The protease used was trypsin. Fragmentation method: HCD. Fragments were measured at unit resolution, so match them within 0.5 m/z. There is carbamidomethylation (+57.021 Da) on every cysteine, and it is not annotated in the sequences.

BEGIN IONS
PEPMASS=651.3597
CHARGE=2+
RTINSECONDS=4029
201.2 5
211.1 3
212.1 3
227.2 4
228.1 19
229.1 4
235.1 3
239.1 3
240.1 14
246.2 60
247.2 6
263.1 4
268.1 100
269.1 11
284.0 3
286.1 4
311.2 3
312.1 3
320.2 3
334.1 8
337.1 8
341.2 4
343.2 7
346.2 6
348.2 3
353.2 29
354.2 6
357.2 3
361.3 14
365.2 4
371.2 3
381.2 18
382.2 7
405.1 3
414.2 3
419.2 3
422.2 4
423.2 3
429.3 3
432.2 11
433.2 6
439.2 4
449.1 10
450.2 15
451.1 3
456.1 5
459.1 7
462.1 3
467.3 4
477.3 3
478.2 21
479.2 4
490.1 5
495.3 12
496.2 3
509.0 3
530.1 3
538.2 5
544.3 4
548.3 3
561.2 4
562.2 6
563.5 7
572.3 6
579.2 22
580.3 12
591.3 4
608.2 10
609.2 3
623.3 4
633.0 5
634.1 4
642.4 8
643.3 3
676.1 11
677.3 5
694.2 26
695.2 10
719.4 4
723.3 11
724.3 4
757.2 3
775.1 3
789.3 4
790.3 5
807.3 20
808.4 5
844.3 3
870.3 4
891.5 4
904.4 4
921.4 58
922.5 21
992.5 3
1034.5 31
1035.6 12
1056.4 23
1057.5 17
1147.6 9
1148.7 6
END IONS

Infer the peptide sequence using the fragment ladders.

For the precursor at m/z 651.3597 in charge state 2+, the neutral mass is 1300.705 Da.

The y ions, taken from the C-terminus, build up from water plus a proton (19.018):
y2 246.2: +227.2 = a gap that may be A + R, or K/Q + V, or L/I + N (this step gives no order)
y3 361.3: +115.1 = D
y4 432.2: +70.9 = A
y5 579.2: +147.0 = F
y6 694.2: +115.0 = D
y7 807.3: +113.1 = L/I
y8 921.4: +114.1 = N
y9 1034.5: +113.1 = L/I
y10 1147.6: +113.1 = L/I
From the end of the y ladder to the whole peptide (MH+): 154.1 = a gap that may be G + P (this step gives no order)

Start at 1.007 (a proton) and follow the b series from the N-terminus:
b(n) 268.1: +267.1 = a stretch that the mass alone does not identify
b(n) 381.2: +113.1 = L/I
b(n) 495.3: +114.1 = N
b(n) 608.2: +112.9 = L/I
b(n) 723.3: +115.1 = D
b(n) 870.3: +147.0 = F
b(n) 1056.4: +186.1 = a gap that may be W, or A + D, or E + G, or S + V (this step gives no order)
Taking water and the last b ion from MH+ leaves 227.3 = a gap that may be A + R, or K/Q + V, or L/I + N (this step gives no order)

That gives [154.1]LLNLDFAD[227.2]; these steps do not settle the rest. Leu and Ile weigh the same, so both are written L.

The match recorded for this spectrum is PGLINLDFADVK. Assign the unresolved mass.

- PG: calculated 154.074, observed 154.1
- VK: calculated 227.163, observed 227.2
Calculated mass 1300.703 Da; observed 1300.705 Da.

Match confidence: 0.99
Fragment matches: 228.1 -> y2-H2O; 240.1 -> a3; 246.2 -> y2; 268.1 -> b3; 353.2 -> a4; 361.3 -> y3; 381.2 -> b4; 414.2 -> y4-H2O; 432.2 -> y4; 467.3 -> a5; 477.3 -> b5-H2O; 478.2 -> b5-NH3; 479.2 -> b5-NH3 isotope; 495.3 -> b5; 496.2 -> b5 isotope; 562.2 -> y5-NH3; 579.2 -> y5; 591.3 -> b6-NH3; 608.2 -> b6; 609.2 -> b6 isotope; 694.2 -> y6; 695.2 -> y6 isotope; 723.3 -> b7; 724.3 -> b7 isotope; 807.3 -> y7; 808.4 -> y7 isotope; 870.3 -> b8; 904.4 -> y8-NH3; 921.4 -> y8; 922.5 -> y8 isotope; 1034.5 -> y9; 1035.6 -> y9 isotope; 1056.4 -> b10; 1057.5 -> b10 isotope; 1147.6 -> y10; 1148.7 -> y10 isotope